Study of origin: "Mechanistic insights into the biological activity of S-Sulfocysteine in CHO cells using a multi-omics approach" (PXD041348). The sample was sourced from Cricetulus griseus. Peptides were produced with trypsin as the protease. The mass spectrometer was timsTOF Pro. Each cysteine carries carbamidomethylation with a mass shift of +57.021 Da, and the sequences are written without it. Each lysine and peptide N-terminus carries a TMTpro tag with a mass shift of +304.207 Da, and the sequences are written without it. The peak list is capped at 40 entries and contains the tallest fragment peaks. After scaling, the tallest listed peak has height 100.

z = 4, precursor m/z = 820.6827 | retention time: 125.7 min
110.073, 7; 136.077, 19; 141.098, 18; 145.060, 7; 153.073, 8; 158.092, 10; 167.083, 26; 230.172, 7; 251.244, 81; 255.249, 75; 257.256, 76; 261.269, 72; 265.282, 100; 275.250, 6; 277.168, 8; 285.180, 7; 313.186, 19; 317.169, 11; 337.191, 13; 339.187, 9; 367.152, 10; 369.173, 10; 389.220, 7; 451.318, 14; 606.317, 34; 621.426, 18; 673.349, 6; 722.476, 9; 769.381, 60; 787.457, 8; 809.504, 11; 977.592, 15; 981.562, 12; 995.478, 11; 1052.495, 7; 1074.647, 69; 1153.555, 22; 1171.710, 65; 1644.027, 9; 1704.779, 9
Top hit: WDYPEGTPSGGSTTLPSAPPPASTGLK
Est. probability: 90%
Precursor mass error: +1.9 ppm
Matched intensity: 36%
Backbone bonds with an ion: 12 of 26
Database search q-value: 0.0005
From protein: Negative regulator of P-body association (Nbdy, A0A8C2LJR5)
Position in protein: 34-60
Protein's organism: Cricetulus griseus
Order taken from the database: W1-D2, P4-E5, P8-A18, P21-A22, G25-L26
Fragment annotation:
  136.077 imm. Y
  451.318 y1+
  606.317 b2+
  621.426 y3+
  722.476 y4+
  769.381 b3+
  809.504 y5+
  977.592 y7+
  995.478 b5+
  1052.495 b6+
  1074.647 y8+
  1153.555 b7+
  1171.710 y9+